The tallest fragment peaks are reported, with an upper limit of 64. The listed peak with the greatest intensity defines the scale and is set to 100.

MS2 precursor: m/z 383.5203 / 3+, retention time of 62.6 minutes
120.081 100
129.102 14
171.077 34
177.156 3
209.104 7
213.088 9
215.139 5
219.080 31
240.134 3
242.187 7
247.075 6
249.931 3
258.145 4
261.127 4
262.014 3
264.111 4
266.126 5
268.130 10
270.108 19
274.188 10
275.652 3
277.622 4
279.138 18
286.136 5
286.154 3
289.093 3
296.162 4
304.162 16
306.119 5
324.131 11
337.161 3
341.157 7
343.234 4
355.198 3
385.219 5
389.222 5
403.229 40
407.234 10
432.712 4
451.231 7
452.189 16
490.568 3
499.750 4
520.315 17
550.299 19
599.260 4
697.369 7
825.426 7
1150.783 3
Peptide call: DAHQFFERV
Confidence in the match: 99%
Alternatives: n/a
Modifications: none
Calculated mass: 1147.5411 Da
Share of listed intensity explained: 47%
Bonds covered: 5 of 8
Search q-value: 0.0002
Measured neutral mass: 1147.539 Da
Peak labels:
- imm(F), 120.08
- y3+, 403.23
- y4+, 550.30
- b4+, 452.19
- b3+, 324.13
- y2+, 274.19
- y5+, 697.37
- y6+, 825.43
- AH internal, 209.10
- y3-H2O+, 385.22
- HQ internal, 266.13
- b3-H2O+, 306.12
- b5+, 599.26
- y4++, 275.65
- AHQ internal, 337.16
- ER internal, 286.15

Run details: Protease for the digest: Asp-N. The measurements used Orbitrap Exploris 480 as the mass spectrometer and HCD for fragmentation.